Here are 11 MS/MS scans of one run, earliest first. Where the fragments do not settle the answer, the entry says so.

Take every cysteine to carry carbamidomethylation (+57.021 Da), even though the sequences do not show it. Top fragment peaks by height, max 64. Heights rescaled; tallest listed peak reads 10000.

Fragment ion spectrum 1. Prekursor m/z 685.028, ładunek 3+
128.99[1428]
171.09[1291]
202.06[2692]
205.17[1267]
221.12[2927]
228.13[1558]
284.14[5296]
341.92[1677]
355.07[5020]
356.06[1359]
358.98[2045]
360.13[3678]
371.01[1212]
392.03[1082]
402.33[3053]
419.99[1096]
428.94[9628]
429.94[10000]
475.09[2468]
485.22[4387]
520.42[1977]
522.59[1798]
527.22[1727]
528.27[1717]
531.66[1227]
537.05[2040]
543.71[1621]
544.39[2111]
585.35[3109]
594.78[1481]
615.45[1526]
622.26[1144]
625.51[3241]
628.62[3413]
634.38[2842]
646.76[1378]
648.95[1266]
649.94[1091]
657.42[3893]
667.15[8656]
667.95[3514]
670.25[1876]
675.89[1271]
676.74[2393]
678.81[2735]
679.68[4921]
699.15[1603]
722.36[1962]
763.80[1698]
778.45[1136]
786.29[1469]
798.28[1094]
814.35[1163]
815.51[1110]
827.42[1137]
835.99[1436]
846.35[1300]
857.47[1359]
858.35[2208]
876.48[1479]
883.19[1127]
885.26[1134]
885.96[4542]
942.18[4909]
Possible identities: {"GLLVDRPSETKAEEQGAPR": 0.99}
Protein match: Apoptotic chromatin condensation inducer in the nucleus (Acin1, Q9JIX8) | Position in protein: 1096-1114 | Organism: Mus musculus
Marked peaks: 657.42 y6, 786.29 y7, 857.47 y8, 543.71 y10++, 778.45 y14++, 835.99 y15++, 942.18 y17++, 628.62 y17+++, 171.09 b2, 284.14 b3, 419.99 b8++, 634.38 b12++, 699.15 b13++, 625.51 b12-H2O++

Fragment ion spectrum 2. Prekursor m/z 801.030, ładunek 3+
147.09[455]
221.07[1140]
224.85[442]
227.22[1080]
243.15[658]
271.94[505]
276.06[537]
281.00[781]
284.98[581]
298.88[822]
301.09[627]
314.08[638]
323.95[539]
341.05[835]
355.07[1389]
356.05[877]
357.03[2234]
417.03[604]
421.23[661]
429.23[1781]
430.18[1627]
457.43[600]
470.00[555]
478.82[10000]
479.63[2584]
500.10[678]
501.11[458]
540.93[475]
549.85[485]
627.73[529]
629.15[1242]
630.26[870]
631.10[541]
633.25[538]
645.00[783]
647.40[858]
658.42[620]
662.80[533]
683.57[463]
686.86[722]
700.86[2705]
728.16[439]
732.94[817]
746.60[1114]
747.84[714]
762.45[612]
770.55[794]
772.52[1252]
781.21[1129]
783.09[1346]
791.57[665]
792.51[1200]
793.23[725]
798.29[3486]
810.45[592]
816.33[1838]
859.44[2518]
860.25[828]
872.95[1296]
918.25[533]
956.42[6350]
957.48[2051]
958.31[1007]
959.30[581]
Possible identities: {"ELAGDTGTAPESDAEPPEEQTQK via the M+1 peak": 0.90}
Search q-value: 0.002 | Protein match: Histone acetyltransferase KAT6B (Kat6b, Q8BRB7) | Position in protein: 1291-1313 | Organism: Mus musculus
Marked peaks: 147.09 y1, 633.25 y5, 859.44 y7, 956.42 y8, 478.82 y8++, 243.15 b2, 314.08 b3, 816.33 b9, 658.42 b14++, 798.29 b9-H2O, 860.25 y7 M+1, 957.48 y8 M+1

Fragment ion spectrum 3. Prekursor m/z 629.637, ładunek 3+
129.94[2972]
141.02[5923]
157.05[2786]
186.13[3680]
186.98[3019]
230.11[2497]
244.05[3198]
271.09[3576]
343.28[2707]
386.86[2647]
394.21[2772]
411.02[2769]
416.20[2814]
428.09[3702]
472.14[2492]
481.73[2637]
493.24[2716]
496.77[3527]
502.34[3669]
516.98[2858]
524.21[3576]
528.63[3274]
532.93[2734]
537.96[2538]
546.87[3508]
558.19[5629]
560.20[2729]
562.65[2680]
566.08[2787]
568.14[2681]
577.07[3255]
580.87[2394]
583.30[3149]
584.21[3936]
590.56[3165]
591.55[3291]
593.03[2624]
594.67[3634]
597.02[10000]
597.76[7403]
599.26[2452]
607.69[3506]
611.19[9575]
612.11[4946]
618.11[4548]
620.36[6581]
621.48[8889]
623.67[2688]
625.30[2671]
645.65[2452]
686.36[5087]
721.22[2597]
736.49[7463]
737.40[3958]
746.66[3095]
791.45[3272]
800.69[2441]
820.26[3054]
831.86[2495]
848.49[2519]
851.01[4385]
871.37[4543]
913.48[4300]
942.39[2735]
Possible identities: {"GEGAQN(deam)QGKKGEGAQNQGK": 0.40, "GEGAQ(deam)NQGKKGEGAQNQGK": 0.15, "GEGAQNQ(deam)GKKGEGAQNQGK": 0.15, "GEGAQNQGKKGEGAQ(deam)NQGK": 0.05, "something unlisted": 0.25}
The doubt is over which residue is modified.
Marked peaks, taking the likeliest candidate: 416.20 y8++, 851.01 y17++, 244.05 b3, 558.19 b6, 686.36 b7, 528.63 b11++, 721.22 b15++, 186.13 y2-H2O, 871.37 b9 or b18++, 623.67 p-H2O+++

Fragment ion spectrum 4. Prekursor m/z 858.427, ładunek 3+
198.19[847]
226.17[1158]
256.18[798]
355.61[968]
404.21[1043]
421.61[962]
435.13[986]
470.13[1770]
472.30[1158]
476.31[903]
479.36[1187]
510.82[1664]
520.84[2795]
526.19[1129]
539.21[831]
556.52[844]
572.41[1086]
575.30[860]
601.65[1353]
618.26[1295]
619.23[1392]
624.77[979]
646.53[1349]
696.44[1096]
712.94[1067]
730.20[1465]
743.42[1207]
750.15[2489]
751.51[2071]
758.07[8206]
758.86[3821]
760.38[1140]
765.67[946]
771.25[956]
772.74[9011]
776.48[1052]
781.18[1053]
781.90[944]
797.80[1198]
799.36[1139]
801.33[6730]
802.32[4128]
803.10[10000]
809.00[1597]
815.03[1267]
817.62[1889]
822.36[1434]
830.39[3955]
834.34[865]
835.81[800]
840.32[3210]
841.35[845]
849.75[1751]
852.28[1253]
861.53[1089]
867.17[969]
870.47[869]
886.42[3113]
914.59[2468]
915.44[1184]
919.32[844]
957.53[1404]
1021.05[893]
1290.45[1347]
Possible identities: {"VRPSTGNSASTPQSQCLPSEIEVK via the M+1 peak": 0.50, "VRPSTGNSASTPQSQ(deam)CLPSEIEVK": 0.15, "VRPSTGNSASTPQ(deam)SQCLPSEIEVK": 0.05, "something unlisted": 0.30}
Marked peaks, taking the likeliest candidate: 801.33 y7, 914.59 y8, 758.07 y13++, 256.18 b2, 799.36 b8, 870.47 b9, 957.53 b10, 479.36 b10++, 750.15 b15++, 886.42 b17++, 802.32 y7 M+1, 915.44 y8 M+1

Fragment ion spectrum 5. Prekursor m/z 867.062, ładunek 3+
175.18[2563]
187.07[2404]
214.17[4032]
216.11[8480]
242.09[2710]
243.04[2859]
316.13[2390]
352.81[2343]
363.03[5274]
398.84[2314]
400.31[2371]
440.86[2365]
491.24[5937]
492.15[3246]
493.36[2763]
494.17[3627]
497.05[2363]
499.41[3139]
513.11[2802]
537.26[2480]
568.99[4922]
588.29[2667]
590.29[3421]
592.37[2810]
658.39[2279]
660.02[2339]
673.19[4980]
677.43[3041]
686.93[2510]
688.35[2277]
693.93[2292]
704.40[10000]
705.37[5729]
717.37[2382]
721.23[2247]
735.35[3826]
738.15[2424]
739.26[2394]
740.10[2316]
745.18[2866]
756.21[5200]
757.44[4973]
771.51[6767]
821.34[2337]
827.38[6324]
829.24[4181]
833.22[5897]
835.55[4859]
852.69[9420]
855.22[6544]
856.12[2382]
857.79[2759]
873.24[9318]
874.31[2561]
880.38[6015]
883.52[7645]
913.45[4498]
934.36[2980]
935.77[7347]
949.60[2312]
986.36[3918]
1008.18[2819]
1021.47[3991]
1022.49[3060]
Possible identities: {"NTAEDGSVVLDSCEVSTENVQSTR via the M+2 peak": 0.99}
Protein match: Kinesin-like protein KIF20B (Kif20b, Q80WE4) | Position in protein: 1548-1571 | Organism: Mus musculus
Marked peaks: 175.18 y1, 363.03 y3, 491.24 y4, 590.29 y5, 704.40 y6, 352.81 y6++, 833.22 y7, 934.36 y8, 1021.47 y9, 216.11 b2, 588.29 b6, 873.24 b9, 986.36 b10, 513.11 b5-H2O, 874.31 b9 M+1, 1022.49 y9 M+1

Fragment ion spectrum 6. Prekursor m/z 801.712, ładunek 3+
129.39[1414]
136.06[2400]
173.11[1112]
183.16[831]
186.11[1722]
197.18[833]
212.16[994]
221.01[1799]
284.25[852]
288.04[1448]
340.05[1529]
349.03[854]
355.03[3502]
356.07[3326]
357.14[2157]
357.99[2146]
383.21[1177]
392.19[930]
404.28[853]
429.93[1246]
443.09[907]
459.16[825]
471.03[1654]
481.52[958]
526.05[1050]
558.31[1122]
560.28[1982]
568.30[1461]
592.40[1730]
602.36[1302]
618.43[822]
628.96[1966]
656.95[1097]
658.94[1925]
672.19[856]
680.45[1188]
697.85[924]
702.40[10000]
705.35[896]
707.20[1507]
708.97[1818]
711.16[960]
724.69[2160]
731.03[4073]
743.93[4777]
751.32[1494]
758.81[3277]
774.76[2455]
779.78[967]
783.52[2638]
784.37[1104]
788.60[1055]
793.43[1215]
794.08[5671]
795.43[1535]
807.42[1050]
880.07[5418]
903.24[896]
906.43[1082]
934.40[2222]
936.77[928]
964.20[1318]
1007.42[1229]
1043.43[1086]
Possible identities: no reliable match

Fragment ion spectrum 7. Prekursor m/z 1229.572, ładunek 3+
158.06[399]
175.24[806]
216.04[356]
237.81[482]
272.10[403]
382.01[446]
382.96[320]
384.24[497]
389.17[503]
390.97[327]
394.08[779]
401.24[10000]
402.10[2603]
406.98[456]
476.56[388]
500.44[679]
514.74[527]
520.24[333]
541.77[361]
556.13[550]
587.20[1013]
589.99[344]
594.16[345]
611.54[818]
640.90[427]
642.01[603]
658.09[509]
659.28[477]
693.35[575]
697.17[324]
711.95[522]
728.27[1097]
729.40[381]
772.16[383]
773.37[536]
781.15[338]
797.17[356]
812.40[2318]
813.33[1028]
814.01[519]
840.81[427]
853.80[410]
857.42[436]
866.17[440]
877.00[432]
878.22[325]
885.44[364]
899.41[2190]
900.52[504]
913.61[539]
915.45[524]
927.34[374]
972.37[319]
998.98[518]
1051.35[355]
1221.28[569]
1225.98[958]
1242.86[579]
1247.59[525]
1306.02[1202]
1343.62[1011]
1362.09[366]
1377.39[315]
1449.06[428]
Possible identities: {"QQGLDDAEQGSLSDDAASVSQIQSQTQSPQSVPER": 0.90}
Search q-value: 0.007 | Protein match: Gamma-adducin (Add3, Q9QYB5) | Position in protein: 573-607 | Organism: Mus musculus
Marked peaks: 175.24 y1, 401.24 y3, 587.20 y5, 812.40 y7, 899.41 y8, 1343.62 y12, 728.27 b7, 857.42 b8, 158.06 y1-NH3, 384.24 y3-NH3, 402.10 y3 M+1, 729.40 b7 M+1, 813.33 y7 M+1

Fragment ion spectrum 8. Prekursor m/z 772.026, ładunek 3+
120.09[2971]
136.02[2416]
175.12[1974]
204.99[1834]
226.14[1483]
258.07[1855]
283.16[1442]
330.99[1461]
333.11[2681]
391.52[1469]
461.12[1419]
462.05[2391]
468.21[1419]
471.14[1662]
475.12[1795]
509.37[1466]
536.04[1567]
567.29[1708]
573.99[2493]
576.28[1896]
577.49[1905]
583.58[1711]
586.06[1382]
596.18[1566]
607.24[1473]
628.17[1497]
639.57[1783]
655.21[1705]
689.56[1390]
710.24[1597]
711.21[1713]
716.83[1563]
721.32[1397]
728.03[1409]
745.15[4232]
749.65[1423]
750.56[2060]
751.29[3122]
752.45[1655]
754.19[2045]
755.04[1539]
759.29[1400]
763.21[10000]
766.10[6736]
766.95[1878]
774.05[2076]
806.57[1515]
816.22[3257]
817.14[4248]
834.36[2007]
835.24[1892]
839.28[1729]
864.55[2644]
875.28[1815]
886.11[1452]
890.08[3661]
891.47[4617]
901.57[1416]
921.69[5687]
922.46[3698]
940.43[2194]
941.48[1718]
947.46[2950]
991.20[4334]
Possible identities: {"M(ox)GQSDFGAGHYPQPSATFSLAK via the M+1 peak": 0.99}
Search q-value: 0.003 | Protein match: Histone acetyltransferase KAT6B (Kat6b, Q8BRB7) | Position in protein: 1597-1618 | Organism: Mus musculus
Marked peaks: 921.69 y9, 573.99 y11++, 816.22 y16++, 890.08 y17++, 947.46 y18++, 991.20 y19++, 204.99 b2, 333.11 b3, 745.15 b14++, 721.32 b7-H2O, 766.10 p-H2O+++, 120.09 imm. F, 136.02 imm. Y

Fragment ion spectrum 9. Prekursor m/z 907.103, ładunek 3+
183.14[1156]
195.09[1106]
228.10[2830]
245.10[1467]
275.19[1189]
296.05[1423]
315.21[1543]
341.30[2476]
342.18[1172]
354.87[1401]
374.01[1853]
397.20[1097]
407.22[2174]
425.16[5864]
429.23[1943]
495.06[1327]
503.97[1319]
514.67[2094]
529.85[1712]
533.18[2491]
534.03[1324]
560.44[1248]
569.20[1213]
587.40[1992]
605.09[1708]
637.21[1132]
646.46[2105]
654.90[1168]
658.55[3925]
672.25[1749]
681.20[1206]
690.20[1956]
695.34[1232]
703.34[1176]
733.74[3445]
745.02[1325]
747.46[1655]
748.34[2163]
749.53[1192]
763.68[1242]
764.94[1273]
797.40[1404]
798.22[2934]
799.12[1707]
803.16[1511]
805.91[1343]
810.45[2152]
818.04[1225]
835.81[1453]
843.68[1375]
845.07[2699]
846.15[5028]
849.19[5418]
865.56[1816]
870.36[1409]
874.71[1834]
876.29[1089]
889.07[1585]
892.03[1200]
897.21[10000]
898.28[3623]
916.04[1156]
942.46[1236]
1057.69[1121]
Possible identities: {"LNLYTPPETPM(ox)EPEDQVTIEEQK via the M+2 peak": 0.99}
Protein match: Histone acetyltransferase KAT6B (Kat6b, Q8BRB7) | Position in protein: 1075-1097 | Organism: Mus musculus
Marked peaks: 275.19 y2, 533.18 y4, 646.46 y5, 747.46 y6, 846.15 y7, 658.55 y11++, 845.07 y14++, 228.10 b2, 341.30 b3, 637.21 b11++

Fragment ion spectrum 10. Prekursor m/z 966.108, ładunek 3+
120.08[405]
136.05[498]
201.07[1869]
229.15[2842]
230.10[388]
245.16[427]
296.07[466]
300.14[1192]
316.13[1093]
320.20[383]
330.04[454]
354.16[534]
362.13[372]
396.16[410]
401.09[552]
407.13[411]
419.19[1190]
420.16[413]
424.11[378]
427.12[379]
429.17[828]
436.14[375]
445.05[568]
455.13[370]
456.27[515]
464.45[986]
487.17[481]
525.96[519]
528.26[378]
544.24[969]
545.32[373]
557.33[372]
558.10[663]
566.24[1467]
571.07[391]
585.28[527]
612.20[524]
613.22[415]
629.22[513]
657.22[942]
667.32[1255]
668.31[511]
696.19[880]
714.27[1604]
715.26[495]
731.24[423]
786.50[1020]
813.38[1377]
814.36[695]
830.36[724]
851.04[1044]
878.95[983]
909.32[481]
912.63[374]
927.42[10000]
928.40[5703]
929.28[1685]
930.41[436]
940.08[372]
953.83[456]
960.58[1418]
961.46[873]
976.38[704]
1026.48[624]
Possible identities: {"VEAEDLGVYYCFQGSHIPYTFGGGTK via the M+1 peak": 0.40, "VEAEDLGVYYCFQ(deam)GSHIPYTFGGGTK": 0.35, "something unlisted": 0.25}
Either deamidation, or the instrument picked a heavier isotope.
Marked peaks, taking the likeliest candidate: 362.13 y4, 419.19 y5, 566.24 y6, 667.32 y7, 830.36 y8, 927.42 y9, 464.45 y9++, 878.95 y16++, 960.58 y17++, 229.15 b2, 300.14 b3, 429.17 b4, 544.24 b5, 657.22 b6, 714.27 b7, 813.38 b8, 696.19 b7-H2O, 851.04 b15-H2O++, 201.07 a2, 120.08 imm. F, 136.05 imm. Y, 420.16 y5 M+1, 545.32 b5 M+1, 668.31 y7 M+1, 715.26 b7 M+1, 814.36 b8 M+1

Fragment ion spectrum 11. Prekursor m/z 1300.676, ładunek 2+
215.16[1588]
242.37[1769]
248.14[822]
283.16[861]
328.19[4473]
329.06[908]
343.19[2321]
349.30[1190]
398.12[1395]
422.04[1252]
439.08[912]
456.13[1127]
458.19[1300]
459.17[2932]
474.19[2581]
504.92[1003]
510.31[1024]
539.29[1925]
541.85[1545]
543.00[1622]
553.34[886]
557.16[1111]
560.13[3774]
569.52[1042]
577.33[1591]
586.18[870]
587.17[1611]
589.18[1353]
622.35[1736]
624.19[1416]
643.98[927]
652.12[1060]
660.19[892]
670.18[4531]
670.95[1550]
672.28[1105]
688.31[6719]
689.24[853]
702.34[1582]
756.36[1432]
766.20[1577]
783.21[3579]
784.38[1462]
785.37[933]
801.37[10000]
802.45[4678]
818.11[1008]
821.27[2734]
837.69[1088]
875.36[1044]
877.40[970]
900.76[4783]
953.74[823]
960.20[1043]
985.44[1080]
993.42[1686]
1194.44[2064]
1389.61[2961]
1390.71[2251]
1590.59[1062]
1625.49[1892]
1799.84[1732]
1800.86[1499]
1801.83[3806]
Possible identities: {"DVLMTQIPLSLPVSLGDQASISCR": 0.90}
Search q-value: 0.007 | Protein match: Light chain kappa (Igk, A0A125T906) | Position in protein: 20-43 | Organism: Mus musculus | Peptide ends: one end was not made by the enzyme
Marked peaks: 422.04 y3, 622.35 y5, 821.27 y7, 993.42 y9, 1389.61 y13, 1799.84 y17, 900.76 y17++, 215.16 b2, 328.19 b3, 459.17 b4, 560.13 b5, 688.31 b6, 801.37 b7, 670.18 b6-H2O, 689.24 b6 M+1, 802.45 b7 M+1, 1800.86 y17 M+1

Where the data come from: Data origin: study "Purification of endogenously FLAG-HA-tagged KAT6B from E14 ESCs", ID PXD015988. Sample origin: Mus musculus. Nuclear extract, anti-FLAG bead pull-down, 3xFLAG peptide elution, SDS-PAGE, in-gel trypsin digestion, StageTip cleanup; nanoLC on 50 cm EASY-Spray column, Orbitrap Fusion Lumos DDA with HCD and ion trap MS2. Sample conditions: strain: E14 embryonic stem cells; material: nuclear extract; genotype: endogenous N-terminal FLAG-HA-tagged Kat6b; treatment: FLAG affinity purification, bait KAT6B; extract: anti-FLAG pull-down eluate, in-gel trypsin digest. Protein digestion was performed with trypsin. Spectra were recorded on Orbitrap Fusion Lumos using HCD fragmentation. Fragment masses are of low resolution, good to about 0.5 m/z.